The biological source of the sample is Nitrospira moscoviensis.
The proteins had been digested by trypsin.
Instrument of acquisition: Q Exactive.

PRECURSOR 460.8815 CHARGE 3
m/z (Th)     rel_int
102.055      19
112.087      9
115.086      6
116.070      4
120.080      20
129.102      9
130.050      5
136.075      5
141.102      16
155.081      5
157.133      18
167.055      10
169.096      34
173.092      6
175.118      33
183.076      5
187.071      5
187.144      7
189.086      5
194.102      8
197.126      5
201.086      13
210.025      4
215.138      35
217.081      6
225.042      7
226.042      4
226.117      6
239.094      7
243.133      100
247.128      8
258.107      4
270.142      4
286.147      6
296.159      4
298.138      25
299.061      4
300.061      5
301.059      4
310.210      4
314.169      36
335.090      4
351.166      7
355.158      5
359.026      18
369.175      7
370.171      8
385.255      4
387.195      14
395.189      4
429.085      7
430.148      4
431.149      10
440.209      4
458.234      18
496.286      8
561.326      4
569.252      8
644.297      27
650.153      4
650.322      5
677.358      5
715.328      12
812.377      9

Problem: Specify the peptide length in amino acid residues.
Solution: Length: 14 residues.

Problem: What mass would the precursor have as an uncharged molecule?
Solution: 1379.623 Da, obtained as 3 × (m/z − 1.00728).

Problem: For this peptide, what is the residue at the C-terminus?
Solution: Arginine, R.

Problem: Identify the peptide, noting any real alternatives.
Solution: EAAPAEPAGEAPDR [firm]

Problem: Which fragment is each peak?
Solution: a1+ 102.055, Imm-R-NH3 112.087, a2+ 173.092, y1+ 175.118, b2-H2O+ 183.076, y3++ 194.102, b2+ 201.086, internal PAG 226.117, internal AGE 258.107, internal PAE 298.138, b4-H2O+ 351.166, internal EPAG 355.158, b4+ 369.175, y3-NH3+ 370.171, y3+ 387.195, internal PAEP 395.189, b5+ 440.209, y4+ 458.234, b6+ 569.252, y6+ 644.297, y7+ 715.328, y8+ 812.377

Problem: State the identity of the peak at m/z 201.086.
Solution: m/z 201.086 is b2+: the first 2 residues (EA), charge 1+.

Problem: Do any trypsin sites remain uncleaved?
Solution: None were missed.

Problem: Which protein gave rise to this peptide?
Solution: Putative Tol-Pal system protein YbgF (Modular protein) (NITMOv2_3694, A0A0K2GGL8), residues 393 to 406.

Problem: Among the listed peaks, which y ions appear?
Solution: y1, y3, y4, y6, y7 and y8.